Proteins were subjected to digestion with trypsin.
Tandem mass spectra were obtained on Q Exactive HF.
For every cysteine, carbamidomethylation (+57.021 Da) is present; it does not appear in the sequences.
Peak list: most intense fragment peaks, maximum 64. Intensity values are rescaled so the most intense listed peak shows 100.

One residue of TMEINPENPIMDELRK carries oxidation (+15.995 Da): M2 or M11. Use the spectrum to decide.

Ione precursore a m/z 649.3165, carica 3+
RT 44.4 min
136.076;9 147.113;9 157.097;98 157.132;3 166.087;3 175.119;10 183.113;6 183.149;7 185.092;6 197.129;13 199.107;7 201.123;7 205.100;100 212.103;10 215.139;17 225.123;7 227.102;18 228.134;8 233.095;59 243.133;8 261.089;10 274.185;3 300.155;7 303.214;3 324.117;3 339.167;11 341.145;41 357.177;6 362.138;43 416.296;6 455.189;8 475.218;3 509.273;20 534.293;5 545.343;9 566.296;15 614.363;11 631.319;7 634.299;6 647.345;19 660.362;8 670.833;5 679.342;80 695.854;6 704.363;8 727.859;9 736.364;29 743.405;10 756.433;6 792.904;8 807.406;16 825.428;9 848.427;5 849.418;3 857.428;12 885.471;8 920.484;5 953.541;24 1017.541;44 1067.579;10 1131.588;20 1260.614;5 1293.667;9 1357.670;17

Modified at M11: TMEINPENPIM[Oxidation]DELRK. Evidence: b_2 at 233.095, y_11²⁺ at 679.342 and y_8 at 1017.541. Fits M11. Does not fit M2.

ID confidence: near certain, 99%
Peak identities: 147.11 (y_1), 303.21 (y_2), 416.30 (y_3), 545.34 (y_4), 660.36 (y_5), 807.41 (y_6), 920.48 (y_7), 1017.54 (y_8), 509.27 (y_8²⁺), 1131.59 (y_9), 566.30 (y_9²⁺), 1260.61 (y_10), 1357.67 (y_11), 679.34 (y_11²⁺), 736.36 (y_12²⁺), 792.90 (y_13²⁺), 857.43 (y_14²⁺), 233.10 (b_2), 362.14 (b_3), 475.22 (b_4), 743.41 (y_6-CH4SO), 953.54 (y_8-CH4SO), 1067.58 (y_9-CH4SO), 534.29 (y_9-CH4SO²⁺), 647.35 (y_11-CH4SO²⁺), 670.83 (y_11-NH3²⁺), 704.36 (y_12-CH4SO²⁺), 727.86 (y_12-NH3²⁺), 825.43 (y_14-CH4SO²⁺), 848.43 (y_14-H2O²⁺), 205.10 (a_2), 199.11 (int PE-CO), 212.10 (int NP), 215.14 (int EI-CO), 225.12 (int EI-H2O), 227.10 (int PE), 228.13 (int IN), 243.13 (int EI), 261.09 (int ME), 339.17 (int EIN-H2O), 341.15 (int NPE), 357.18 (int EIN), 455.19 (int NPEN)